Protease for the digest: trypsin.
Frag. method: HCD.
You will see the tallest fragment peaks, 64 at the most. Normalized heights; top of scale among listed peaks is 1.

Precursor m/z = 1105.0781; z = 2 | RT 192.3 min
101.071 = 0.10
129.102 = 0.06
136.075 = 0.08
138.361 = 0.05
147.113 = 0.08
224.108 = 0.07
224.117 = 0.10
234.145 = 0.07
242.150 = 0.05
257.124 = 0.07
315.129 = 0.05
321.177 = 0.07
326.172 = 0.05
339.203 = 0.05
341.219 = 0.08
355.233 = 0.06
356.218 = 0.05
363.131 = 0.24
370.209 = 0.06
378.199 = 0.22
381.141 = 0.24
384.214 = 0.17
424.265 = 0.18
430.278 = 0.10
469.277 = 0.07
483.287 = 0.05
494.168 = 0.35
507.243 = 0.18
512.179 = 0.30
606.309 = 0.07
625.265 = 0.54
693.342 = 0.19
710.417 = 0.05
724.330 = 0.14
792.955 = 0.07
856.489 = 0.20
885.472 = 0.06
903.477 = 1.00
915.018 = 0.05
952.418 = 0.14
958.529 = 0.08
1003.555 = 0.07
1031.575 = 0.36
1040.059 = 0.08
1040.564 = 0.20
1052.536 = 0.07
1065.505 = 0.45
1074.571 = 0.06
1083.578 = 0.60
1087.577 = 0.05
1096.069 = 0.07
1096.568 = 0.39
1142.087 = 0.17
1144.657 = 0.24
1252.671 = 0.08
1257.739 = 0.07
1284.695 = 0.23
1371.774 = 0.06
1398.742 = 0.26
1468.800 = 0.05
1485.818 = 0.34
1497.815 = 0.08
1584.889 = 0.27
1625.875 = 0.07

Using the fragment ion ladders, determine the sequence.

The neutral mass of the precursor (m/z 1105.0781, 2+) is 2208.142 Da.

Reading from the C-terminal end, the y series starts at water plus a proton (19.018):
y1 147.113: +128.095 = K
y2 234.145: +87.032 = S
y3 321.177: +87.032 = S
y4 378.199: +57.022 = G
y5 507.243: +129.044 = E
y6 606.309: +99.066 = V
y7 693.342: +87.033 = S
y9 903.477: +210.135 = a gap that may be L/I + P (this step gives no order)
y10 1031.575: +128.098 = K
y11 1144.657: +113.082 = L/I
y12 1257.739: +113.082 = L/I
y13 1371.774: +114.035 = N
y14 1485.818: +114.044 = N
y15 1584.889: +99.071 = V
The gap from the last y ion to the whole peptide (MH+) is 624.26, which corresponds to a gap that this step does not resolve

b ladder, read from the N-terminal end, beginning with a proton (1.007):
b? 381.141: +380.134 = a gap that this step does not resolve
b? 512.179: +131.038 = M
b? 625.265: +113.086 = L/I
b? 724.330: +99.065 = V
b? 952.418: +228.088 = a gap that may be M + P, or N + N (this step gives no order)
b? 1065.505: +113.087 = L/I

Putting the steps together: [380.134 Da]MLVNNLLK[210.135 Da]SVEGSSK. This is not a full sequence. Read L as L or I.

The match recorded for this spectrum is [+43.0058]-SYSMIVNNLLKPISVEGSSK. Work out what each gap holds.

380.134 Da is [+43.0058]-SYS, whose residues add up to 380.133.
210.135 Da is PI, whose residues add up to 210.137.
Total: 2208.146 Da calculated, 2208.142 Da from the precursor.

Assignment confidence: very strong
Explained peaks:
  129.10 y1-H2O
  136.08 Imm-Y
  147.11 y1
  234.15 y2
  321.18 y3
  341.22 int(NLL)
  363.13 b3-H2O
  378.20 y4
  381.14 b3
  494.17 b4-H2O
  507.24 y5
  512.18 b4
  606.31 y6
  625.27 b5
  693.34 y7
  724.33 b6
  792.96 y15++
  885.47 y9-H2O
  903.48 y9
  915.02 y17++
  952.42 b8
  958.53 y18++
  1031.58 y10
  1040.06 y19++
  1065.51 b9
  1096.07 p-H2O++
  1096.57 p-NH3++
  1144.66 y11
  1257.74 y12
  1371.77 y13
  1468.80 y14-NH3
  1485.82 y14
  1584.89 y15